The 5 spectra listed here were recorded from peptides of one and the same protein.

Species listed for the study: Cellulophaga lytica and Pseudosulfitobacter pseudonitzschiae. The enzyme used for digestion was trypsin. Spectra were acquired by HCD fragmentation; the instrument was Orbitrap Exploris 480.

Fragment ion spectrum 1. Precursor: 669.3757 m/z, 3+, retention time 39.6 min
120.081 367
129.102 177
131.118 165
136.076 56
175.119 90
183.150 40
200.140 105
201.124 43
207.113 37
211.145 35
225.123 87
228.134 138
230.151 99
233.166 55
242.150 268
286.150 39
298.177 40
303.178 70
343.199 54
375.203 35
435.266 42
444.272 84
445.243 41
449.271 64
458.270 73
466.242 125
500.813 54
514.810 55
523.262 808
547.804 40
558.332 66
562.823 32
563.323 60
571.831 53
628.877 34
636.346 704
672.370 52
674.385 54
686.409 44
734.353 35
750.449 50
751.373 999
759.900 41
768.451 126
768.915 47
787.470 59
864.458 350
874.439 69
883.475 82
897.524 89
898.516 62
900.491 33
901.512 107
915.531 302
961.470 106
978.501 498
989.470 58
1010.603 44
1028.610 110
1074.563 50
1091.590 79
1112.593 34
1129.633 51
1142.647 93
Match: LQTKPLSFLNLDLGYQR
Conf.: 99%
Also possible: none
Assignments: 120.081 (immonium F), 136.076 (immonium Y), 175.119 (y1), 183.150 (int(PL-CO)), 200.140 (int(LN-CO)), 201.124 (int(LS)), 211.145 (int(PL)), 225.123 (b2-NH3), 228.134 (int(LN)), 230.151 (int(TK)), 242.150 (b2), 286.150 (y2-NH3), 298.177 (int(PLS)), 303.178 (y2), 343.199 (b3), 375.203 (int(FLN)), 445.243 (int(PLSF)), 458.270 (b8²⁺), 466.242 (y3), 514.810 (b9²⁺), 523.262 (y4), 558.332 (int(PLSFL)), 562.823 (b10-H2O²⁺), 563.323 (b10-NH3²⁺), 571.831 (b10²⁺), 636.346 (y5), 672.370 (int(PLSFLN)), 734.353 (y6-NH3), 750.449 (b7-H2O), 751.373 (y6), 759.900 (y13-NH3²⁺), 864.458 (y7), 897.524 (b8-H2O), 915.531 (b8), 961.470 (y8-NH3), 978.501 (y8), 1010.603 (b9-H2O), 1028.610 (b9), 1074.563 (y9-NH3), 1091.590 (y9), 1142.647 (b10)

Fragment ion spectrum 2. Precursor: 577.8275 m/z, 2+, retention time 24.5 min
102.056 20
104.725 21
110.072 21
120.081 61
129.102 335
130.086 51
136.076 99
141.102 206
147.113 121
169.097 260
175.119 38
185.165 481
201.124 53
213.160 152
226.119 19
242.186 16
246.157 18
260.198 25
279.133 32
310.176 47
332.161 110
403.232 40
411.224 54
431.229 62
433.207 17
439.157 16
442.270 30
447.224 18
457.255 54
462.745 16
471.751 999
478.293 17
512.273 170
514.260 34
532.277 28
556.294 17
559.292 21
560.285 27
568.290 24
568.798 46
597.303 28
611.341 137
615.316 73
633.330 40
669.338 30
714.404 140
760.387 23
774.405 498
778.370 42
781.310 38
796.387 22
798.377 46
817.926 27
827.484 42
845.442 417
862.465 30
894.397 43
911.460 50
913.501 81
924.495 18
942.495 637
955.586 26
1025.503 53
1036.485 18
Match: IVPAYVTTYK
Conf.: 99%
Also possible: none
Assignments: 129.102 (y1-H2O), 130.086 (y1-NH3), 136.076 (immonium Y), 141.102 (int(PA-CO)), 147.113 (y1), 169.097 (int(PA)), 185.165 (a2), 201.124 (int(VT)), 213.160 (b2), 310.176 (y2), 332.161 (int(PAY)), 411.224 (y3), 431.229 (int(VPAY)), 462.745 (y8-H2O²⁺), 471.751 (y8²⁺), 512.273 (y4), 532.277 (int(PAYVT)), 611.341 (y5), 774.405 (y6), 845.442 (y7), 942.495 (y8)

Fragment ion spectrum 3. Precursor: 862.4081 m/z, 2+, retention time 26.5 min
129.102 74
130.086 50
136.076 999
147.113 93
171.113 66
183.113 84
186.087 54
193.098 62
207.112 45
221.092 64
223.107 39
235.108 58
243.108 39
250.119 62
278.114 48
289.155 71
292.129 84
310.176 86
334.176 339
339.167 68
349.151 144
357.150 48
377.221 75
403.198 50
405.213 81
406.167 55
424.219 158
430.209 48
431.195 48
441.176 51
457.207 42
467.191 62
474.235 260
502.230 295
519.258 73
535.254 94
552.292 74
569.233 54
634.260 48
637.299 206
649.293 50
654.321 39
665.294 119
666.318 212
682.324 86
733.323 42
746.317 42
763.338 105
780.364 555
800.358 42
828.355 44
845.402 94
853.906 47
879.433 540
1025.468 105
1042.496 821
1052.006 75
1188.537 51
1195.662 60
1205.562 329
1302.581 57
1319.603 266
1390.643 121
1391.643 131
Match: LGYANYYVNNQNYK
Conf.: 99%
Also possible: none
Assignments: 129.102 (y1-H2O), 130.086 (y1-NH3), 136.076 (immonium Y), 147.113 (y1), 171.113 (b2), 186.087 (int(AN)), 193.098 (int(GY-CO)), 207.112 (int(YA-CO)), 221.092 (int(GY)), 235.108 (int(YA)), 243.108 (int(NQ)), 250.119 (int(NY-CO)), 278.114 (int(NY)), 292.129 (int(GYA)), 310.176 (y2), 334.176 (b3), 349.151 (int(YAN)), 357.150 (int(NNQ)), 377.221 (a4), 405.213 (b4), 424.219 (y3), 441.176 (int(NYY)), 502.230 (b5-NH3), 519.258 (b5), 535.254 (y4-NH3), 649.293 (y5-NH3), 654.321 (a6), 665.294 (b6-NH3), 666.318 (y5), 682.324 (b6), 763.338 (y6-NH3), 780.364 (y6), 828.355 (b7-NH3), 879.433 (y7), 1025.468 (y8-NH3), 1042.496 (y8), 1188.537 (y9-NH3), 1205.562 (y9), 1302.581 (y10-NH3), 1319.603 (y10), 1390.643 (y11), 1391.643 (y11 13C)

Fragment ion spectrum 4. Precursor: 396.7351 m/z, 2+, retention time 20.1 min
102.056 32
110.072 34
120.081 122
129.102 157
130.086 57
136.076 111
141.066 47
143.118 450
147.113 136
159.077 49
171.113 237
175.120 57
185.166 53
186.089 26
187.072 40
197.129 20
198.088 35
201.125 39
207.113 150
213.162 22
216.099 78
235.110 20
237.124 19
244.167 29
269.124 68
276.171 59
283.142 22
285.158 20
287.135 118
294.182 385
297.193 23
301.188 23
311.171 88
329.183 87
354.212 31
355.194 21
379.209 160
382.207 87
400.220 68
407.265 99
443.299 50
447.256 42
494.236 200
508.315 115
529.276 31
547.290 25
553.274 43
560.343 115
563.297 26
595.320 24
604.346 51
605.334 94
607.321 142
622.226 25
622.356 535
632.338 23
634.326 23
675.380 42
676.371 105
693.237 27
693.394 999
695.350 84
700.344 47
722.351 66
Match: VANTIFK
Conf.: 99%
Also possible: none
Assignments: 120.081 (immonium F), 129.102 (y1-H2O), 130.086 (y1-NH3), 143.118 (a2), 147.113 (y1), 171.113 (b2), 186.089 (int(AN)), 198.088 (int(NT-H2O)), 216.099 (int(NT)), 269.124 (int(ANT-H2O)), 276.171 (y2-H2O), 285.158 (b3), 287.135 (int(ANT)), 294.182 (y2), 311.171 (int(NTI-H2O)), 329.183 (int(NTI)), 400.220 (int(ANTI)), 407.265 (y3), 508.315 (y4), 604.346 (y5-H2O), 605.334 (y5-NH3), 622.356 (y5), 675.380 (y6-H2O), 676.371 (y6-NH3), 693.394 (y6)

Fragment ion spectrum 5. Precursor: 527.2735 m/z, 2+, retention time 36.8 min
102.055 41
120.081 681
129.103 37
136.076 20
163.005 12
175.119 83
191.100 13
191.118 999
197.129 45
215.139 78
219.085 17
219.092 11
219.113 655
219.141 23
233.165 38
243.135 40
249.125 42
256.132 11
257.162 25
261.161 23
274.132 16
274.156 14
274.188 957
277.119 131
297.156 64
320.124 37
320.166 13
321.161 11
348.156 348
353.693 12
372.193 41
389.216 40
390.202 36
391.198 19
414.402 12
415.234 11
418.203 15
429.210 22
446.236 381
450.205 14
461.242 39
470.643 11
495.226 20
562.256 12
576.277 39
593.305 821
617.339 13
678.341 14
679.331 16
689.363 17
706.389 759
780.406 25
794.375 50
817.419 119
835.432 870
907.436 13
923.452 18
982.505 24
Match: AFELFGDVR
Conf.: 99%
Also possible: none
Assignments: 102.055 (immonium E), 120.081 (immonium F), 175.119 (y1), 191.118 (a2), 215.139 (int(EL-CO)), 219.113 (b2), 233.165 (int(LF-CO)), 243.135 (int(EL)), 249.125 (int(FE-CO)), 257.162 (y2-NH3), 261.161 (int(LF)), 274.188 (y2), 277.119 (int(FE)), 297.156 (y5²⁺), 320.124 (int(FGD)), 348.156 (b3), 372.193 (int(FEL-H2O)), 389.216 (y3), 390.202 (int(FEL)), 429.210 (y4-NH3), 446.236 (y4), 461.242 (b4), 576.277 (y5-NH3), 593.305 (y5), 689.363 (y6-NH3), 706.389 (y6), 817.419 (y7-H2O), 835.432 (y7), 982.505 (y8)

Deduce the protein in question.
Tetratricopeptide TPR_2 repeat-containing protein (Celly_1234, F0RGN3, Cellulophaga lytica).

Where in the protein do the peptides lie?
VANTIFK (70-76), LGYANYYVNNQNYK (165-178), IVPAYVTTYK (353-362), LQTKPLSFLNLDLGYQR (482-498), AFELFGDVR (590-598).

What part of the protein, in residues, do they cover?
57 of 690 amino acid residues (8%).